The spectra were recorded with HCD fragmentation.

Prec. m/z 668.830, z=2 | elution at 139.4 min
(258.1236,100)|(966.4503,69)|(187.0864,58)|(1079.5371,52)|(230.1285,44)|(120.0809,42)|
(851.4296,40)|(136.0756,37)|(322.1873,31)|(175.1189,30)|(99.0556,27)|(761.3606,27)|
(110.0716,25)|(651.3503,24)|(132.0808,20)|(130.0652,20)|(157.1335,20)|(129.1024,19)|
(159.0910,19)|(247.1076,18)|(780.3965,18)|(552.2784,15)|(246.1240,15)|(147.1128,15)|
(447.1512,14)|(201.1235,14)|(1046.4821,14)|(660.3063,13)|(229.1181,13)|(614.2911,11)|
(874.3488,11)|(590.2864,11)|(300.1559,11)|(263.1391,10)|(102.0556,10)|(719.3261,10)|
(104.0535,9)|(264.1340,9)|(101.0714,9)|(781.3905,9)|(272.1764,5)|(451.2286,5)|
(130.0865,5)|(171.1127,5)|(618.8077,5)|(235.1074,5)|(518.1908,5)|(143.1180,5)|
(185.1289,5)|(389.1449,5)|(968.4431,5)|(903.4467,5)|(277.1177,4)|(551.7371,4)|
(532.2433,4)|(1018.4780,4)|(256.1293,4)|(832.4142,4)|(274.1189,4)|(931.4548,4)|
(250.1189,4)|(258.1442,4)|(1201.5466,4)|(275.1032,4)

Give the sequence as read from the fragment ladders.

The neutral mass is 1335.645 Da for the 2+ precursor at m/z 668.830.

y ions in order from the C-terminus, measured from water plus a proton (19.018):
y1 175.1189: +156.1011 = R
y2 322.1873: +147.0684 = F
y3 451.2286: +129.0413 = E
y4 552.2784: +101.0498 = T
y5 651.3503: +99.0719 = V
y6 780.3965: +129.0462 = E
y7 851.4296: +71.0331 = A
y8 966.4503: +115.0207 = D
y9 1079.5371: +113.0868 = L/I
Delta (MH+ - last y): 257.12 = a gap that fits A + W, or E + Q (order open)

Sequence with mass gaps: (257.12 Da)LDAEVTEFR. Mass does not tell L from I, so L stands for either.

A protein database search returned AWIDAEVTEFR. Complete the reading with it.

257.12 Da is AW, whose residues add up to 257.116.
Total: 1335.646 Da calculated, 1335.645 Da from the precursor.

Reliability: 99%
Marked peaks:
102.0556 → imm(E)
120.0809 → imm(F)
159.0910 → imm(W)
175.1189 → y1
201.1235 → int(VT)
229.1181 → int(ID)
230.1285 → a2
258.1236 → b2
277.1177 → int(EF)
300.1559 → int(IDA)
322.1873 → y2
451.2286 → y3
552.2784 → y4
651.3503 → y5
780.3965 → y6
851.4296 → y7
966.4503 → y8
1079.5371 → y9